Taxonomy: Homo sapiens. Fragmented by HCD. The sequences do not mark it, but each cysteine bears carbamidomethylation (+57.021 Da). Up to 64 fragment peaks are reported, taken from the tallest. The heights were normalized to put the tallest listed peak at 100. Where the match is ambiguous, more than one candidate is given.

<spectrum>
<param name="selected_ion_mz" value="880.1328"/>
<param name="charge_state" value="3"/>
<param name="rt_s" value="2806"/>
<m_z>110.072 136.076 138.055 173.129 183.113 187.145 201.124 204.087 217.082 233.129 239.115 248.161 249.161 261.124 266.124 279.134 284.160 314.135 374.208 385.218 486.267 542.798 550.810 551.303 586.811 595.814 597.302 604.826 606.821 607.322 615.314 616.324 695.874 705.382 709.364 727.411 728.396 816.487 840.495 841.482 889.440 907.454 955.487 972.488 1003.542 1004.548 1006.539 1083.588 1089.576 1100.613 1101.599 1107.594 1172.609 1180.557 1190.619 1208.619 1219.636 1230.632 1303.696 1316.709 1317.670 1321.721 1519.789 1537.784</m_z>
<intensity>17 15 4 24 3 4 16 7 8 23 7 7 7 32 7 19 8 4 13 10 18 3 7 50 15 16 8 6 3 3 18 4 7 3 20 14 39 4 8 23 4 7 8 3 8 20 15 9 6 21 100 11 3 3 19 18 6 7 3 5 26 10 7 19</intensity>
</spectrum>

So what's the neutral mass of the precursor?
From (m/z − 1.00728) × 3 we get 2637.377 Da.

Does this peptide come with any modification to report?
Yes. Reportable: deamidation on Q20.

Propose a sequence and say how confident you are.
SLGNSLHPTVTTISEPYIIQ[+0.9840]THTK
Estimated confidence: 99%

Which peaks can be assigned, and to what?
imm(H)	110.07
imm(Y)	136.08
a(2)	173.13
b(2)-H2O	183.11
b(2)	201.12
SE internal	217.08
PY-CO internal	233.13
TH internal	239.12
y(2)	248.16
PY internal	261.12
SEP internal	314.14
PYI internal	374.21
y(3)	385.22
y(4)	486.27
y(9)-NH3++	542.80
y(9)++	551.30
b(12)-H2O++	595.81
y(5)-H2O	597.30
b(12)++	604.83
y(10)-H2O++	606.82
y(10)-H2O++ M+1	607.32
y(5)	615.31
b(14)-H2O++	695.87
b(7)	709.36
y(6)	728.40
y(7)	841.48
b(9)-H2O	889.44
b(9)	907.45
b(19)-H2O++	1003.54
y(8)	1004.55
b(10)	1006.54
y(9)-H2O	1083.59
b(11)-H2O	1089.58
y(9)	1101.60
b(11)	1107.59
b(12)-H2O	1190.62
b(12)	1208.62
y(22)++	1219.64
y(10)	1230.63
b(13)-H2O	1303.70
y(11)	1317.67
b(13)	1321.72
b(15)-H2O	1519.79
b(15)	1537.78

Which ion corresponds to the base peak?
You are looking at y(9) at m/z 1101.599, which corresponds to the last 9 residues (PYIIQTHTK), charge 1+.